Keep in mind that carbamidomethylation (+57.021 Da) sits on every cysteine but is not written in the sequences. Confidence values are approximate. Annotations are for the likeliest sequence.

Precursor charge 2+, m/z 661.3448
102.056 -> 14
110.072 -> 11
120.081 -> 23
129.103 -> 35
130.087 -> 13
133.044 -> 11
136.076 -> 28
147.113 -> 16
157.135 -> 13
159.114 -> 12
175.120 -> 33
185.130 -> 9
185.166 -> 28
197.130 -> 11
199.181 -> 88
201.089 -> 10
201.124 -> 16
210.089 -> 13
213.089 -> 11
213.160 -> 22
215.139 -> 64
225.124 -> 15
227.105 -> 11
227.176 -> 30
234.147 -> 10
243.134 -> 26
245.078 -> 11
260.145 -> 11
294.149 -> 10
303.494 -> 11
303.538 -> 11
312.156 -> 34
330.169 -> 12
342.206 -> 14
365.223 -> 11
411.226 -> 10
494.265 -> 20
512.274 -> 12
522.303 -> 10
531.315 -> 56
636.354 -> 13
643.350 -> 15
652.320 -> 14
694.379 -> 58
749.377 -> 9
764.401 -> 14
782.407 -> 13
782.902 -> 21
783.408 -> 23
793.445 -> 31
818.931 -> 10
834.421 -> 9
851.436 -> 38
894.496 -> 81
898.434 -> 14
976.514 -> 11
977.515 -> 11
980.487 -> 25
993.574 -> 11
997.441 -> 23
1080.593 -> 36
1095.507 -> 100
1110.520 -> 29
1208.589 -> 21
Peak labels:
m/z 102.06: immonium E
m/z 120.08: immonium F
m/z 175.12: y1
m/z 199.18: a2
m/z 227.18: b2
m/z 342.21: b3
m/z 522.30: y4
m/z 636.35: y5
m/z 764.40: y6
m/z 834.42: y7-NH3
m/z 851.44: y7
m/z 980.49: y8
m/z 1095.51: y9
m/z 1208.59: y10
Peptide matches: {"ILDESQNSFLR": "confident"}
Modifications: none
Elemental formula: C57H92N16O20
Calculated mass: 1320.6674 Da
Bonds covered: 8 of 10
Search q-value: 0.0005
From protein: ABC transporter substrate-binding protein (KB449_02780, A0ABT6TAJ9)
Residues: 150-160
Measured neutral mass: 1320.675 Da
Probable second peptide in the scan: ELSVTVYPTVSK (2+), giving y1 147.11, y2 234.15, b2 243.13, b3 330.17, y5 531.32, y6 694.38, y7 793.45, y8 894.50, y10 1080.59

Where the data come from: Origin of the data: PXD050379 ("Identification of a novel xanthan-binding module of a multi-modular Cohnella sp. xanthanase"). The sample is from Cohnella sp. A xanthan-degrading Cohnella sp. isolate from spoiled food thickener was grown on LB, glucose mineral medium or xanthan mineral medium. Culture supernatant secretomes (three biological replicates per medium) were compared by label-free proteomics to find xanthan-induced enzymes, leading to the xanthanase CspXan9 and its novel CBM66 xanthan-binding module. Sample details: strain: 56 VKM B-36720; genome: JAZDQE000000000; material: culture supernatant (secretome); extract: in-gel tryptic digest. Proteolysis was carried out with trypsin. Instrument: Q Exactive HF, HCD.